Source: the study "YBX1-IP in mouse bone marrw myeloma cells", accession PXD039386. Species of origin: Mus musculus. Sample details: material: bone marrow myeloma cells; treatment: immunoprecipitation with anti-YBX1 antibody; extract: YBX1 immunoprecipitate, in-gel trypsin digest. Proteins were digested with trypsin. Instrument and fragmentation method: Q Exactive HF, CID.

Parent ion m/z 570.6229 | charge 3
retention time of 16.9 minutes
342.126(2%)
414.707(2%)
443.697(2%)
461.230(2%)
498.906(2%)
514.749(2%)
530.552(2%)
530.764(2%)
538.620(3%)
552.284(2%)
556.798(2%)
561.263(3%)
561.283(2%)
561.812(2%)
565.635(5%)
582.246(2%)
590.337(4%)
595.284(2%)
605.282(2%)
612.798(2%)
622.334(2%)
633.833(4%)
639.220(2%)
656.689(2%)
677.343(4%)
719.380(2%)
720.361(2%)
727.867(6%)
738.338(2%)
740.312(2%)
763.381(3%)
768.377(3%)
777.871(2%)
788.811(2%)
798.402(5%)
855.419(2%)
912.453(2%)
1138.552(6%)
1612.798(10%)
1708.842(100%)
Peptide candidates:
  PSATSKPEGHESLVDR | 99%
Modifications: none | Elemental formula: C71H116N22O27 | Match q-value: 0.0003 | Protein match: Valine--tRNA ligase (Vars1, Q9Z1Q9) | Protein positions: 969-984 | Taxon: Mus musculus | Specificity: one end was not made by the enzyme | Order taken from the database: P7-E8, H10-E11, S12-D15
Peak identities: y8 912.453, y10 1138.552, y11^2 633.833, y12^2 677.343, y13^2 727.867, y14^2 763.381, y15 1612.798, b8 798.402, b9 855.419, b11^2 561.263, b15^2 768.377